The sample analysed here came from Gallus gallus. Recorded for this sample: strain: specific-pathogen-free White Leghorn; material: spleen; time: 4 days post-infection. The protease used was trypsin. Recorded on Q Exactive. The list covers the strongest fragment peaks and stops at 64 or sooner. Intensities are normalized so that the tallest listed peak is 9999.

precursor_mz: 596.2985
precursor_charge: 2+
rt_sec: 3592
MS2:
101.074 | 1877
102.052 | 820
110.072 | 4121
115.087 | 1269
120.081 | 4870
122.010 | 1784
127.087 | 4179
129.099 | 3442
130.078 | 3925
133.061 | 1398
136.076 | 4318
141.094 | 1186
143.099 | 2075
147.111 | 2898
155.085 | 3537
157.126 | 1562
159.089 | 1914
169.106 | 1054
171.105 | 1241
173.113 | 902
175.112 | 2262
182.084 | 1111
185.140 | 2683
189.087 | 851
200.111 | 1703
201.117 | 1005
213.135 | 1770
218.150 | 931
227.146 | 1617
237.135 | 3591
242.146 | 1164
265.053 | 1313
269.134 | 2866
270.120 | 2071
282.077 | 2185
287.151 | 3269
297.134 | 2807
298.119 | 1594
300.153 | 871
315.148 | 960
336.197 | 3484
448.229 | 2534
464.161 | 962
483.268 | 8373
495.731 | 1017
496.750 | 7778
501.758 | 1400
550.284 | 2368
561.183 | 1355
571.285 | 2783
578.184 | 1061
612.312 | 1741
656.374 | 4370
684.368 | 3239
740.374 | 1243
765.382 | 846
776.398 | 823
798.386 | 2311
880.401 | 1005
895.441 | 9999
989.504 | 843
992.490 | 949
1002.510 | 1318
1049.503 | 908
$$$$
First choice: AAGPPWEPGPGR
How sure: firm
Alternatives: none
Molecular formula: C54H78N16O15 | Calculated monoisotopic mass: 1190.5833 Da | Precursor mass error: -0.7 ppm | Cleavages seen: 6 of 11 | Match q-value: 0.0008 | Species: Gallus gallus
Ions assigned: a2 at 115.087; imm W at 159.089; y8²⁺ at 448.229; y5 at 483.268; y9²⁺ at 496.750; y6 at 612.312; y7 at 798.386; y8 at 895.441; y9 at 992.490; y10 at 1049.503